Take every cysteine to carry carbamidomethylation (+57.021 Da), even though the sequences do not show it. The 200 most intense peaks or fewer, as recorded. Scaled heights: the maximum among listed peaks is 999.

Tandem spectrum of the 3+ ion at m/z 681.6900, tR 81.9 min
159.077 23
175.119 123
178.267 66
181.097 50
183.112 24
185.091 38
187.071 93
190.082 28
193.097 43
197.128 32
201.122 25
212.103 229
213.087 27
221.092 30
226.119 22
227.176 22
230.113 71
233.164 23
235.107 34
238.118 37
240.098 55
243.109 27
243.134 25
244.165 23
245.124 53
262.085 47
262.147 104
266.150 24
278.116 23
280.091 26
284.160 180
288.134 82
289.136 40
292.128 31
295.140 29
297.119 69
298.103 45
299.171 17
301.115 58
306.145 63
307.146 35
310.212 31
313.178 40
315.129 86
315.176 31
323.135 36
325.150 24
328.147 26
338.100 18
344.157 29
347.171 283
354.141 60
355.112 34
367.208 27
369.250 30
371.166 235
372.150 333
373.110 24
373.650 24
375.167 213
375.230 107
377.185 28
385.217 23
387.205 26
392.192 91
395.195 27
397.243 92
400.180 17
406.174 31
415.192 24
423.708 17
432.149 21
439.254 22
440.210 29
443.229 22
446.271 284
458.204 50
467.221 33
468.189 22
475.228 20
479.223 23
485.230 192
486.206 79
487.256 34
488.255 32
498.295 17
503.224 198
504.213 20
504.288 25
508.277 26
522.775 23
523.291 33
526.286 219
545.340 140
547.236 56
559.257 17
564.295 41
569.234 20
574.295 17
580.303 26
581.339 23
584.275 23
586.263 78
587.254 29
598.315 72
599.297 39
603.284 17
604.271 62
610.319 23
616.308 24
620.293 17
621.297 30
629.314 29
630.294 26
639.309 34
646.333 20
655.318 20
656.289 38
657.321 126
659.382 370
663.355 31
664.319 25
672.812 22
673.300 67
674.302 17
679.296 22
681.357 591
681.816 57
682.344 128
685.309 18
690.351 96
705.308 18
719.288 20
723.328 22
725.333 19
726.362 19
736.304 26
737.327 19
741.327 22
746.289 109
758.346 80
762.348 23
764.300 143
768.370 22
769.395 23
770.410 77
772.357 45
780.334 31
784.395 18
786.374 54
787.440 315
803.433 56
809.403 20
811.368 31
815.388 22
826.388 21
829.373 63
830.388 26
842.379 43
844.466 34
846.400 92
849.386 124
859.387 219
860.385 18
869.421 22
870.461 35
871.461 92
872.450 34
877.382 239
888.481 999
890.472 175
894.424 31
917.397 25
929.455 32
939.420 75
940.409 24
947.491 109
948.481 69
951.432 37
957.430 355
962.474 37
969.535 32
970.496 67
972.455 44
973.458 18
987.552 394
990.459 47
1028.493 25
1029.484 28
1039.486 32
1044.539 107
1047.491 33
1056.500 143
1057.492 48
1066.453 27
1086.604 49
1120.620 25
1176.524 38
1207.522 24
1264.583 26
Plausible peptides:
#1 SPVLEMN[Deamidated]GQVVTQNVAISR 0.98
Modified residues: deamidation on N7 | Precursor mass error: +0.7 ppm | Share of listed intensity explained: 38% | Backbone bonds with an ion: 17 of 18 | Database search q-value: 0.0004 | Source protein: glutathione transferase (g.26286, A0A1B6FCA1) | Protein positions: 76-94 | Order taken from the database: S1-P2
Peak assignments:
175.119  y1
262.147  y2
375.230  y3
446.271  y4
545.340  y5
659.382  y6
787.440  y7
888.481  y8
987.552  y9
185.091  b2
284.160  b3
397.243  b4
526.286  b5
657.321  b6
772.357  b7
829.373  b8
957.430  b9
1056.500  b10
245.124  y2-NH3
770.410  y7-NH3
385.217  y7-H2O²⁺
871.461  y8-NH3
969.535  y9-H2O
266.150  b3-H2O
508.277  b5-H2O
639.309  b6-H2O
811.368  b8-H2O
939.420  b9-H2O
940.409  b9-NH3
369.250  a4
183.112  internal-VT-H2O
197.128  internal-PV
201.122  internal-VT
212.103  internal-TQ-H2O
230.113  internal-TQ
243.109  internal-QN
243.134  internal-LE
301.115  internal-N[Deamidated]GQ
310.212  internal-PVL
344.157  internal-TQN
400.180  internal-N[Deamidated]GQV
439.254  internal-PVLE

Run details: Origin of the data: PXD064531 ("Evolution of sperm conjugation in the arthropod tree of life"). The sample: organism: Cuerna striata; material: spermatostyles (pooled from several males); extract: SDS-PAGE gel slice, in-gel tryptic digest; fraction: gel slice 4. Protease: trypsin. Instrument: Orbitrap Fusion Lumos.